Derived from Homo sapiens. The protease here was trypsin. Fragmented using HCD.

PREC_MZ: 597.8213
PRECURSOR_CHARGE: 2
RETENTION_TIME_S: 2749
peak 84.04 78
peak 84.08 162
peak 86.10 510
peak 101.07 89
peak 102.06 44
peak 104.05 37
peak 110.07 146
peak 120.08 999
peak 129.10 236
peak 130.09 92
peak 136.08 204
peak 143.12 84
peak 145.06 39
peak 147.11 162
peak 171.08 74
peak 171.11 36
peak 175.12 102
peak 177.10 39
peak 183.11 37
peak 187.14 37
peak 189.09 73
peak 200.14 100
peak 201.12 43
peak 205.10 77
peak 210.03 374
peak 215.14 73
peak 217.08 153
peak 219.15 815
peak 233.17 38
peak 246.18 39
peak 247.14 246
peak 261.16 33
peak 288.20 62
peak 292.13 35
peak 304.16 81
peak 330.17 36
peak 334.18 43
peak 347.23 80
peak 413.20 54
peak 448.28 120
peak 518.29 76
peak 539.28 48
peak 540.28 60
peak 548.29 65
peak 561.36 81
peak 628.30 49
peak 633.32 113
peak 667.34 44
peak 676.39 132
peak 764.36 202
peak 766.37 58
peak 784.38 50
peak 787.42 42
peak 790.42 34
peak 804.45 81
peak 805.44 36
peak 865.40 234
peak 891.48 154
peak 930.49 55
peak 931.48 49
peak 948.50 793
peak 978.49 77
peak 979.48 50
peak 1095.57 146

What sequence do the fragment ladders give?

With m/z 597.8213 and charge 2+, the precursor has a neutral mass of 1193.628 Da.

y series | from C-terminus | start H2O + H+ (19.018):
y1 147.11: +128.09 = K
y2 246.18: +99.07 = V
y3 347.23: +101.05 = T
y4 448.28: +101.05 = T
y5 561.36: +113.08 = L/I
y6 676.39: +115.03 = perhaps D
y7 804.45: +128.06 = Q
y8 891.48: +87.03 = S
y9 948.50: +57.02 = G
y10 1095.57: +147.07 = F
Gap between the last y ion and the whole peptide (MH+): 99.07 = V

Stepping through the b ions from the N-terminus, beginning from a proton (1.007):
b2 247.14: +246.13 = possibly F + V
b3 304.16: +57.02 = G

Combined: VFGSQ[115.03]LTTVK. These steps give only the mass of each gap. L = Leu or Ile.

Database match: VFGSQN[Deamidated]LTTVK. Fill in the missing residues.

115.03: N[Deamidated], 115.027 by calculation
Whole peptide: calculated 1193.629 Da, measured 1193.628.

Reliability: near certain, 99%
Interpreted peaks: 84.04 is Q-NH3 immonium, 84.08 is K-NH3 immonium, 86.10 is L/I immonium, 101.07 is Q immonium, 120.08 is F immonium, 129.10 is y(1)-H2O, 130.09 is y(1)-NH3, 145.06 is int(GS), 147.11 is y(1), 177.10 is int(FG-CO), 183.11 is int(TV-H2O), 187.14 is int(LT-CO), 201.12 is int(TV), 205.10 is int(FG), 215.14 is int(LT), 219.15 is a(2), 246.18 is y(2), 247.14 is b(2), 292.13 is int(FGS), 304.16 is b(3), 330.17 is int(N[Deamidated]LT), 347.23 is y(3), 448.28 is y(4), 539.28 is y(10)-H2O(2+), 548.29 is y(10)(2+), 561.36 is y(5), 676.39 is y(6), 787.42 is y(7)-NH3, 804.45 is y(7), 891.48 is y(8), 930.49 is y(9)-H2O, 948.50 is y(9), 1095.57 is y(10)